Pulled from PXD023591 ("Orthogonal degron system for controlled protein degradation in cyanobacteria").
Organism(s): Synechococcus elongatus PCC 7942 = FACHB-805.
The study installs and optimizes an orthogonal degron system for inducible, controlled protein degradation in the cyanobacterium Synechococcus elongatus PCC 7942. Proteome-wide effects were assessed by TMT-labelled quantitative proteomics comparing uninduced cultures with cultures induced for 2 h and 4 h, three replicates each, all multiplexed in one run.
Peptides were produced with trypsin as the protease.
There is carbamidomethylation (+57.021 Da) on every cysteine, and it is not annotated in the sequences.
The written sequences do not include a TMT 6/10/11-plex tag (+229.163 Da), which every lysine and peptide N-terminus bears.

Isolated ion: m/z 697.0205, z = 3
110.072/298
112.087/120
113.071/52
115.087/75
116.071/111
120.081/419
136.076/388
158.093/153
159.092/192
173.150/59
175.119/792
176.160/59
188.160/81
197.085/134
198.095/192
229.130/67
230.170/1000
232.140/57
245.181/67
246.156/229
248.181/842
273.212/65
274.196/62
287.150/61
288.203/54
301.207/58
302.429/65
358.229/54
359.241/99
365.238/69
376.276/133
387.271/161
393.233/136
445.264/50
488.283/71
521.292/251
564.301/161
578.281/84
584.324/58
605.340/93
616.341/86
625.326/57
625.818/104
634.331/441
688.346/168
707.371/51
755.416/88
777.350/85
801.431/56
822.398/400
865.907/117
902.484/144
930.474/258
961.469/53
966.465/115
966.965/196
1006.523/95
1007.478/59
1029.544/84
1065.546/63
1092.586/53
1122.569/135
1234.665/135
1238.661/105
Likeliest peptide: YQWDQGYFRQEIAR
Match confidence: 99%
Theoretical neutral mass: 2088.0380 Da
Precursor mass error: +0.8 ppm
Cleavages seen: 10 of 13
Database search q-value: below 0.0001
From protein: Photosystem II CP47 reaction center protein (psbB, P31094)
Protein positions: 273-286
Order not shown by the fragments: Q5-G6, Y7-R9
Matched peaks:
ion	m/z
y1	175.119
y2	246.156
y3	359.241
y4	488.283
y5	616.341
y10²⁺	634.331
b1	393.233
b2	521.292
b3	707.371
b4	822.398
b6	1007.478
b11²⁺	865.907
y1-NH3	158.093
y2-NH3	229.130
y6-NH3	755.416
y7-NH3	902.484
y8-NH3	1065.546
y9-NH3	1122.569
y10-H2O²⁺	625.326
y10-NH3²⁺	625.818
a1	365.238
R-NH3 immonium	112.087
F immonium	120.081
Y immonium	136.076
W immonium	159.092
whole tag	230.170